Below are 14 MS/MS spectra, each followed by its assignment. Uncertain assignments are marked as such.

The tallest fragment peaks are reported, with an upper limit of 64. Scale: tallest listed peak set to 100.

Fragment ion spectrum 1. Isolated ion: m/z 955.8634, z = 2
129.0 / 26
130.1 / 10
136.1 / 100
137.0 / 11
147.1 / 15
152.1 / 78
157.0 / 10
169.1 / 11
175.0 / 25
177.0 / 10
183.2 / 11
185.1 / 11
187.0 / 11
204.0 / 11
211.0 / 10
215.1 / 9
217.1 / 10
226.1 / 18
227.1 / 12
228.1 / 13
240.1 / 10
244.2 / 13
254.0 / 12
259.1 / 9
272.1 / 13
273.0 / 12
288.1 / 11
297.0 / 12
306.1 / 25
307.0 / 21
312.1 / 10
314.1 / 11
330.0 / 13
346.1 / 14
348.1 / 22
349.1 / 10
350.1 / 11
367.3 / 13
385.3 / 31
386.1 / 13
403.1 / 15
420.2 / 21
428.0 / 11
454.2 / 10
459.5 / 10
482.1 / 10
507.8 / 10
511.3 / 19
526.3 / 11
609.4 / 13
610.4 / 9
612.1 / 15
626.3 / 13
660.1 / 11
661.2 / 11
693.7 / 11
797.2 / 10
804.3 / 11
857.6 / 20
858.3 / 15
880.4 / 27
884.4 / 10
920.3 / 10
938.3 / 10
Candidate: unassigned

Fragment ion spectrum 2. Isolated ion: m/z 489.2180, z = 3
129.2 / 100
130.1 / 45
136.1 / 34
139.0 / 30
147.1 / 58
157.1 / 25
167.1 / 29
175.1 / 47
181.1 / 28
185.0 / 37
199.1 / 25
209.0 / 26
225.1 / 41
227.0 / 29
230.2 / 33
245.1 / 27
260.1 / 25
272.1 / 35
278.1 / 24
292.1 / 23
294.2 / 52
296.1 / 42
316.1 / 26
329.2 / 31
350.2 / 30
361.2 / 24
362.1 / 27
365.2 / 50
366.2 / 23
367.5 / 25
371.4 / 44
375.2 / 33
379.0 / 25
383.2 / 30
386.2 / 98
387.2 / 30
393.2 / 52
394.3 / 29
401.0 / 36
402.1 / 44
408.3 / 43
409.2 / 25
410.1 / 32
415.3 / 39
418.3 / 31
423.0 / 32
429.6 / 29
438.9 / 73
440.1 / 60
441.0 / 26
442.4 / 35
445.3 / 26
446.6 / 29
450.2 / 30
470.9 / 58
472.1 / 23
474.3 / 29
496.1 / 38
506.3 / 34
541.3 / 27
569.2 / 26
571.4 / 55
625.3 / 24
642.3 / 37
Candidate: EDS[Phospho]PQSHVLVM[Oxidation]K
Confidence: 90%
Other possibilities: EDSPQS[Phospho]HVLVM[Oxidation]K - 10%
Modifications: phosphorylation on S3 and oxidation on M11
Chemical formula: C58H97N16O24PS
Matched intensity: 12%
Bonds covered: 6 of 11
Residues the ladder does not order: E1-D2, S3-Q5, S6-V8
What each peak is, assuming the first: 147.1 [y1] | 227.0 [b2-H2O] | 245.1 [b2] | 294.2 [y2] | 393.2 [y3] | 415.3 [y7++] | 506.3 [y4]

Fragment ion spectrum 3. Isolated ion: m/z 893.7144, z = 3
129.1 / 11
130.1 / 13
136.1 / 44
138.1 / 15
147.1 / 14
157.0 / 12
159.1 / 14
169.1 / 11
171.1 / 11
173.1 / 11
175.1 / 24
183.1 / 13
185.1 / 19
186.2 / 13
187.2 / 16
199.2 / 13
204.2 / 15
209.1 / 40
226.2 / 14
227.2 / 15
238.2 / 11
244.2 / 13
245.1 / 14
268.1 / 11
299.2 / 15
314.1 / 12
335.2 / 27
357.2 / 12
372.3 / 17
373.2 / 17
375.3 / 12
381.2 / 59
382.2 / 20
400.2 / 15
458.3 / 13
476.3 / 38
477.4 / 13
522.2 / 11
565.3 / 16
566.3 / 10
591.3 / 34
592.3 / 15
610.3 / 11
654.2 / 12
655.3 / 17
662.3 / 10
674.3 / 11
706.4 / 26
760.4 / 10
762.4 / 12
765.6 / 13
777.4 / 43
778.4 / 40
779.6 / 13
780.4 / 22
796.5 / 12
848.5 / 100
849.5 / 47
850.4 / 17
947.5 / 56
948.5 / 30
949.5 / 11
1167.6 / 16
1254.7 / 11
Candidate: [Gln->pyro-Glu]-QPGDPSNTSAEDGADSGYVAADDTLSR
Confidence: 99%
Modifications: cyclisation to pyroglutamate on the N-terminus
Chemical formula: C108H163N31O49
Matched intensity: 58%
Bonds covered: 14 of 26
Residues the ladder does not order: Q1-P2, G3-D4, P5-S6, N7-T8, S9-D15, G17-Y18, L25-S26
What each peak is: 136.1 [immonium Y] | 175.1 [y1] | 209.1 [b2] | 238.2 [a3] | 245.1 [y2-NH3] | 357.2 [y3-H2O] | 375.3 [y3] | 381.2 [b4] | 382.2 [b4 M+1] | 458.3 [y4-H2O] | 476.3 [y4] | 477.4 [y4 M+1] | 565.3 [b6] | 591.3 [y5] | 592.3 [y5 M+1] | 706.4 [y6] | 760.4 [y7-NH3] | 762.4 [b8-H2O] | 777.4 [y7] | 780.4 [b8] | 848.5 [y8] | 849.5 [y8 M+1] | 947.5 [y9] | 948.5 [y9 M+1] | 1167.6 [y11] | 1254.7 [y12]

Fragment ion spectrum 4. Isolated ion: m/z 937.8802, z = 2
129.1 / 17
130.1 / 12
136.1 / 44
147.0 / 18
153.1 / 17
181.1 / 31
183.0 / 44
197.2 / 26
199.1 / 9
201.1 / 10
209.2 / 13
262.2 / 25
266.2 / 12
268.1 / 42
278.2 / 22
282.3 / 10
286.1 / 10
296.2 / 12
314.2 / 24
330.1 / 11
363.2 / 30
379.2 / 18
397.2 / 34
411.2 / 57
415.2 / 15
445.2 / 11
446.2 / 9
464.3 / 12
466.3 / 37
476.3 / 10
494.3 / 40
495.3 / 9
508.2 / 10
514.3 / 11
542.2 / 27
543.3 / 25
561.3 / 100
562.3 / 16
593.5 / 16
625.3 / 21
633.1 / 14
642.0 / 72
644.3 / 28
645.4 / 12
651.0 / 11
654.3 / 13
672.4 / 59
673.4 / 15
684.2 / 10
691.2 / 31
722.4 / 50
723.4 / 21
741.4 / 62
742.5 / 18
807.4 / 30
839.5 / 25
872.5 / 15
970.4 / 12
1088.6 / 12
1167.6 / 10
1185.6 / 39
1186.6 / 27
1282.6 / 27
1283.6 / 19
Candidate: [Acetyl]-SALT[Phospho]PPTDMPT[Phospho]PTTDK
Confidence: 99%
Modifications: acetylation on the N-terminus, phosphorylation on T4 and phosphorylation on T11
Chemical formula: C73H121N17O34P2S
Matched intensity: 45%
Bonds covered: 11 of 15
Residues the ladder does not order: S1-A2, P6-D8, P10-T11
What each peak is: 129.1 [y1-H2O] | 147.0 [y1] | 183.0 [b2-H2O] | 201.1 [b2] | 262.2 [y2] | 286.1 [a3] | 296.2 [b3-H2O] | 314.2 [b3] | 363.2 [y3] | 397.2 [b4-H3PO4] | 464.3 [y4] | 494.3 [b5-H3PO4] | 561.3 [y5] | 562.3 [y5 M+1] | 644.3 [y6-H3PO4] | 645.4 [y6-H3PO4 M+1] | 691.2 [y12++] | 741.4 [y7-H3PO4] | 807.4 [b8-H3PO4] | 839.5 [y7] | 872.5 [y8-H3PO4] | 970.4 [y8] | 1088.6 [y10-H3PO4] | 1185.6 [y11-H3PO4] | 1282.6 [y12-H3PO4] | 1283.6 [y11]

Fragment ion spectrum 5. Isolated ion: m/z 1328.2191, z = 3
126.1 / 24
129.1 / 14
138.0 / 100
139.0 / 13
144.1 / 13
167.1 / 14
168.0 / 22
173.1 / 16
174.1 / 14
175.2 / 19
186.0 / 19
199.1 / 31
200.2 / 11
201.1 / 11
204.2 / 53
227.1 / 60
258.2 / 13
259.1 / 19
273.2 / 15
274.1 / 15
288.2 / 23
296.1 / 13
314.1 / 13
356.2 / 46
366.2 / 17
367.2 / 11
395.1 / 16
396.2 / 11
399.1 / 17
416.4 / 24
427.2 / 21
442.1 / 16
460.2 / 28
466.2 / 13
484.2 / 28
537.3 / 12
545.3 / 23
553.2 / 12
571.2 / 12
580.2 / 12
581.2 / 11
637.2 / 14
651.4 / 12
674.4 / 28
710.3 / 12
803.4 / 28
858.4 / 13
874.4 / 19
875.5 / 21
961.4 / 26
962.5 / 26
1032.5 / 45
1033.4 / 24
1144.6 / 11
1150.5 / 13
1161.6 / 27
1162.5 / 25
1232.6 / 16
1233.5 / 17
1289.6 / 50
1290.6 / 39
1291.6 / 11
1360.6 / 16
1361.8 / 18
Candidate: unidentified

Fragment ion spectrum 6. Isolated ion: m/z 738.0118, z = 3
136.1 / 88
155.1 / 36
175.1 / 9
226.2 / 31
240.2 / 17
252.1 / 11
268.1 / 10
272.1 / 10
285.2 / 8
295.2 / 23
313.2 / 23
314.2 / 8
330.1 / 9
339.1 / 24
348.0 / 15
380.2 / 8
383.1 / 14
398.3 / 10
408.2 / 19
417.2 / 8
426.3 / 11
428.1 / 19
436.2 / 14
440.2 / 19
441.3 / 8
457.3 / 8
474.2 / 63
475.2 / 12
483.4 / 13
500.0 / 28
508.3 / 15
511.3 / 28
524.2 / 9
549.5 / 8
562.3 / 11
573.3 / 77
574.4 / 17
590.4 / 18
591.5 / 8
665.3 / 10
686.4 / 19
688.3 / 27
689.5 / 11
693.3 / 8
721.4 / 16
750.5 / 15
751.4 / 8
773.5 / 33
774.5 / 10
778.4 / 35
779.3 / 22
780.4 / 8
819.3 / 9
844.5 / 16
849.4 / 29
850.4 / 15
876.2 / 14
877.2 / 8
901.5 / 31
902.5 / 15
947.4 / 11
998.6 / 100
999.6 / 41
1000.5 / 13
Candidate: [Gln->pyro-Glu]-QSGT[Phospho]PPGMGAPGIPGASIVGGAGGR
Confidence: 80%
Other possibilities: [Gln->pyro-Glu]-QS[Phospho]GTPPGMGAPGIPGASIVGGAGGR - 15%
What each peak is, assuming the first: 175.1 [y1] | 272.1 [y3-NH3] | 339.1 [b4-H3PO4] | 417.2 [y5] | 436.2 [b5-H3PO4] | 457.3 [y6-NH3] | 474.2 [y6] | 475.2 [y6 M+1] | 500.0 [y12++] | 573.3 [y7] | 574.4 [y7 M+1] | 590.4 [b7-H3PO4] | 591.5 [b7-H3PO4 M+1] | 686.4 [y8] | 688.3 [b7] | 689.5 [b7 M+1] | 721.4 [b8-H3PO4] | 773.5 [y9] | 774.5 [y9 M+1] | 778.4 [b9-H3PO4] | 779.3 [b9-H3PO4 M+1] | 819.3 [b8] | 844.5 [y10] | 849.4 [b10-H3PO4 or b20-H3PO4++] | 876.2 [b9] | 877.2 [b9 M+1] | 901.5 [y11] | 902.5 [y11 M+1] | 947.4 [b10] | 998.6 [y12] | 999.6 [y12 M+1]

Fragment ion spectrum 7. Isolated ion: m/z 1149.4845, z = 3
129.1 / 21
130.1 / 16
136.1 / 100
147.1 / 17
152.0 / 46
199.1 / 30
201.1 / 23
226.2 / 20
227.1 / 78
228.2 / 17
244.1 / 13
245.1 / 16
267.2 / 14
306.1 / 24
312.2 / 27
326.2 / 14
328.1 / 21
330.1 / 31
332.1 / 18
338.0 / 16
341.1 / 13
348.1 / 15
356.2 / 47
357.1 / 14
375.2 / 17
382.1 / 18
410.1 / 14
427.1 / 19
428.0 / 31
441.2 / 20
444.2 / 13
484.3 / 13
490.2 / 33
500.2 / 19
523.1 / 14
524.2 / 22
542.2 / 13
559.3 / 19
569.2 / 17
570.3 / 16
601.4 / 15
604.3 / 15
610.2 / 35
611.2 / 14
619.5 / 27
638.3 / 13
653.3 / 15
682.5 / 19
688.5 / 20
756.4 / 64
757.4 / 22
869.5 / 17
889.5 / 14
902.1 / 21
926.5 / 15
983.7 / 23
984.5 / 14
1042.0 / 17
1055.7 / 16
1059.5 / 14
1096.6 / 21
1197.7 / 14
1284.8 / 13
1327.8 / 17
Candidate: [Gln->pyro-Glu]-QDEAPEVDKHSGS[Phospho]PENLGES[Phospho]TLNIHEDLDK
Confidence: 40%
Other possibilities: [Gln->pyro-Glu]-QDEAPEVDKHS[Phospho]GS[Phospho]PENLGESTLNIHEDLDK - 30%; [Gln->pyro-Glu]-QDEAPEVDKHSGS[Phospho]PENLGEST[Phospho]LNIHEDLDK - 10%; [Gln->pyro-Glu]-QDEAPEVDKHSGSPENLGES[Phospho]T[Phospho]LNIHEDLDK - 5%
What each peak is, assuming the first: 129.1 [y1-H2O] | 147.1 [y1] | 199.1 [a2] | 227.1 [b2] | 244.1 [y2-H2O] | 245.1 [y2-NH3] | 328.1 [a3] | 356.2 [b3] | 357.1 [b3 M+1] | 375.2 [y3] | 410.1 [b4-NH3] | 427.1 [b4] | 490.2 [y4] | 524.2 [b5] | 601.4 [y5-H2O or b11-H2O++] | 610.2 [b11++] | 619.5 [y5 or b18-H3PO4+++] | 653.3 [b6] | 756.4 [y6] | 757.4 [y6 M+1] | 869.5 [y7] | 889.5 [y15++] | 983.7 [y8] | 984.5 [y8 M+1] | 1042.0 [b19++] | 1096.6 [y9] | 1197.7 [y10]

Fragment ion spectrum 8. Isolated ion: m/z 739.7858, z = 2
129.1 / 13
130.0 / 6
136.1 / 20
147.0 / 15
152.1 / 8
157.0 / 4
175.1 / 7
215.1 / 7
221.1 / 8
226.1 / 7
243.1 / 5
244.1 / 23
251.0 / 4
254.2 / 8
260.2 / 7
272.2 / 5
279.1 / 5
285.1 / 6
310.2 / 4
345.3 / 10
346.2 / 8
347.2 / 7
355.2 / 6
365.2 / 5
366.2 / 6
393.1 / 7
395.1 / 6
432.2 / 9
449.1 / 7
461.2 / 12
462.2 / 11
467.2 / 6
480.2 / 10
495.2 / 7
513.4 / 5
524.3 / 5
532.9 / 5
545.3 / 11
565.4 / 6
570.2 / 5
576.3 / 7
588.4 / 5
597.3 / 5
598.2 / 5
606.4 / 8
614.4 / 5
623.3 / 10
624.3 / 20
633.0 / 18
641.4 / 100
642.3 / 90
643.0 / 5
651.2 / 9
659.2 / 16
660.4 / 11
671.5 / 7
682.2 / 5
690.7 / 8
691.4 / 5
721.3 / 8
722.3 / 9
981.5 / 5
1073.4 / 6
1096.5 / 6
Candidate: no reliable match

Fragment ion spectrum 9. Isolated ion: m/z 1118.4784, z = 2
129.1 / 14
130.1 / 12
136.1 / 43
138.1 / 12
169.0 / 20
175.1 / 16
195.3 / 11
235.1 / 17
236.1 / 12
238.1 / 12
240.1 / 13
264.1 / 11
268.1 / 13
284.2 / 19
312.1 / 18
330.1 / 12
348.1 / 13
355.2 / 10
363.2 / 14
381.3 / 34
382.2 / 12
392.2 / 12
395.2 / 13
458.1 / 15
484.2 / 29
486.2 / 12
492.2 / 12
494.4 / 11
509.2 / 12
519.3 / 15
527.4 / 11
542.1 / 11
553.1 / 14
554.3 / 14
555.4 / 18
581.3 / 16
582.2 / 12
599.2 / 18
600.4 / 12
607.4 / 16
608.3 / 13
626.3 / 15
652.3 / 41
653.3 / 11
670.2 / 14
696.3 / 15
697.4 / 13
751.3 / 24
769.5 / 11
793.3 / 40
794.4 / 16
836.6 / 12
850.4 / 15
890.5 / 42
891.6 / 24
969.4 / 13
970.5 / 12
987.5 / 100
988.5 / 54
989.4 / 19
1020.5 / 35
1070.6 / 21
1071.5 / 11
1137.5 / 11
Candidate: none found

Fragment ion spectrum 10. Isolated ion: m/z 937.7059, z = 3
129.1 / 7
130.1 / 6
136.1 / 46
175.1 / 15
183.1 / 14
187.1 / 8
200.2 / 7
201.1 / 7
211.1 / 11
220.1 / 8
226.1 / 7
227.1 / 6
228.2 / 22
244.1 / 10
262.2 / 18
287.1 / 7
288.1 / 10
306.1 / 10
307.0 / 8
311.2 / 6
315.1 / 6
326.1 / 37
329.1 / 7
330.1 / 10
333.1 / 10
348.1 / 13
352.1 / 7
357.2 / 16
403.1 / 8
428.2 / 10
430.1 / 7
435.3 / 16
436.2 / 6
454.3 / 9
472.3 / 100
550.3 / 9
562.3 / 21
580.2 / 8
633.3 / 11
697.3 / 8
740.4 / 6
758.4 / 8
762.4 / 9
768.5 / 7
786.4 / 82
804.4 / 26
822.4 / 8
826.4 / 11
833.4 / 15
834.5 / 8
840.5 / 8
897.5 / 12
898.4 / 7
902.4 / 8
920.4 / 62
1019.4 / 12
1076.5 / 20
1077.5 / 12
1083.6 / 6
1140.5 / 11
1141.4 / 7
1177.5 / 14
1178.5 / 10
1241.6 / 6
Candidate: VQEAQDSDSDT[Phospho]EGGATGGEAEM[Oxidation]DFLR
Confidence: 35%
Other possibilities: VQEAQDSDS[Phospho]DTEGGATGGEAEM[Oxidation]DFLR - 30%; VQEAQDS[Phospho]DSDTEGGATGGEAEM[Oxidation]DFLR - 20%; VQEAQDSDSDTEGGAT[Phospho]GGEAEM[Oxidation]DFLR - 15%
What each peak is, assuming the first: 175.1 [y1] | 200.2 [a2] | 211.1 [b2-NH3] | 228.2 [b2] | 288.1 [y2] | 329.1 [a3] | 357.2 [b3] | 428.2 [b4] | 435.3 [y3] | 436.2 [y3 M+1] | 550.3 [y4] | 697.3 [y5] | 758.4 [b7] | 826.4 [y6] | 897.5 [y7] | 898.4 [y7 M+1] | 1083.6 [y9] | 1140.5 [y10] | 1141.4 [y10 M+1] | 1241.6 [y11]

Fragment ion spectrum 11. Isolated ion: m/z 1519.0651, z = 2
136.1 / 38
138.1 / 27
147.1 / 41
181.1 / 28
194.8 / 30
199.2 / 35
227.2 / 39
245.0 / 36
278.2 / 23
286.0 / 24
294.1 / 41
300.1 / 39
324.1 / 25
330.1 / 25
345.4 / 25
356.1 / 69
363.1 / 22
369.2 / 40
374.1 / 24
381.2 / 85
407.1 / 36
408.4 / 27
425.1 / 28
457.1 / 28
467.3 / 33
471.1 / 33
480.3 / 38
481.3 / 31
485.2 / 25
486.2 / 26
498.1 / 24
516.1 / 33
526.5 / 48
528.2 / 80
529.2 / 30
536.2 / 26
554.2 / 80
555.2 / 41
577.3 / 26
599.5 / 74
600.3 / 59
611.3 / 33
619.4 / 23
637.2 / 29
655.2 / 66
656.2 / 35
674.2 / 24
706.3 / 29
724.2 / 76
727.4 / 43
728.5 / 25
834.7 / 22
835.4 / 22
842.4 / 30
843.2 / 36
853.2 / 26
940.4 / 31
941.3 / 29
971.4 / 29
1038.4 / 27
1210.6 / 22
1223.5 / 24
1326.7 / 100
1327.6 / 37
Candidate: no confident match

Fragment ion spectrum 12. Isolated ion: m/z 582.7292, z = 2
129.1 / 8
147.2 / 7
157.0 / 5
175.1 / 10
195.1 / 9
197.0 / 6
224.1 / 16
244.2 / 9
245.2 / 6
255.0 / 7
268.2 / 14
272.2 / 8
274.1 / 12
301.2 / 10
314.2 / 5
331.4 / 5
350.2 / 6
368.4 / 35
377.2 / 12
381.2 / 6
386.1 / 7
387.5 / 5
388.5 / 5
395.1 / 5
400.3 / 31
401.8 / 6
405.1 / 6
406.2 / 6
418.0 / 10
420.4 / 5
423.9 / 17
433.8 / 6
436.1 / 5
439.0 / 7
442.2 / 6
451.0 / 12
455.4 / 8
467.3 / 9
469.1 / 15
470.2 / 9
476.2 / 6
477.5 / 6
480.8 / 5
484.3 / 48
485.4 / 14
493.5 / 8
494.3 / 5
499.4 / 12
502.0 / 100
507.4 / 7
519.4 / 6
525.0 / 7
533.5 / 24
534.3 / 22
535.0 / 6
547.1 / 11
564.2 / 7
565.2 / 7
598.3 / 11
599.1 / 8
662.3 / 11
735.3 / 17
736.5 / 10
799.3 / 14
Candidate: S[Phospho]PTHEM[Oxidation]NPR
Confidence: 98%
Modifications: phosphorylation on S1 and oxidation on M6
Chemical formula: C43H70N15O19PS
Matched intensity: 24%
Bonds covered: 7 of 8
Residues the ladder does not order: E5-M6
What each peak is: 175.1 [y1] | 268.2 [b3-H3PO4] | 272.2 [y2] | 368.4 [y3-H2O] | 386.1 [y3] | 400.3 [y6++] | 405.1 [b4-H3PO4] | 451.0 [y7++] | 499.4 [y8++] | 534.3 [b5-H3PO4] | 662.3 [y5] | 799.3 [y6]

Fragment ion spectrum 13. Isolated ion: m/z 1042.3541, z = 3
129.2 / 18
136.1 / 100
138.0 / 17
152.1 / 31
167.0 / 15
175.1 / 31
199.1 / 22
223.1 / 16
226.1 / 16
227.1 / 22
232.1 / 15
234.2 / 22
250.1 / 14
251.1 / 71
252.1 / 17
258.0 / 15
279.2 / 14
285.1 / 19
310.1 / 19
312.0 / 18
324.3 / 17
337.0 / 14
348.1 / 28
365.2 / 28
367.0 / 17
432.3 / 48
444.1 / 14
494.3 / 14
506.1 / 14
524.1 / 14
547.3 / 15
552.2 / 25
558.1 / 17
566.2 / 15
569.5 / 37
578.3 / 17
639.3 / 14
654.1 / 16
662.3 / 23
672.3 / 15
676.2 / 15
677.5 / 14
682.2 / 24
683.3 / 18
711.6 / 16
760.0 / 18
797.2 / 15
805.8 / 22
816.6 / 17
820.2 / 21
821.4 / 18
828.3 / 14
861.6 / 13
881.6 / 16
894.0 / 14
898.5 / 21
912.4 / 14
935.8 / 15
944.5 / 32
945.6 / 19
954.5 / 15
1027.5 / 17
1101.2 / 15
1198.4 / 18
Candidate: no reliable match

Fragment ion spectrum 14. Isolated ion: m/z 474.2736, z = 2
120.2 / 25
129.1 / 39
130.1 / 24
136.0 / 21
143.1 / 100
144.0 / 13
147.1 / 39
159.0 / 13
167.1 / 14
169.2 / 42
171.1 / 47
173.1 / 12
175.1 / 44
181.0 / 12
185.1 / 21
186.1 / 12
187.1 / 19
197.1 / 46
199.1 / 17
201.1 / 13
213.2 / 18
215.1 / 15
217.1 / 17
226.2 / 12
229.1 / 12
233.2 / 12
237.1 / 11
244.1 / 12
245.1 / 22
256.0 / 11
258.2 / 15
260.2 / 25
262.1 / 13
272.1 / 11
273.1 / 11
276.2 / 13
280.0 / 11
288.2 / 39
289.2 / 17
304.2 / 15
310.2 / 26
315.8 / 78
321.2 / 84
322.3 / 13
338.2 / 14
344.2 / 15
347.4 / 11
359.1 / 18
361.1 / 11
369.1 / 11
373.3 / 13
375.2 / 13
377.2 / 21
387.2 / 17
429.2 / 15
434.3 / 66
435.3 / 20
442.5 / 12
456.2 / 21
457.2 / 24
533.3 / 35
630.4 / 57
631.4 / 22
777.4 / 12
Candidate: no confident match

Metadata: In terms of species, the sample is from Mus musculus. Spectrometer: Orbitrap Fusion Lumos. Fragment m/z values are accurate only to about 0.5.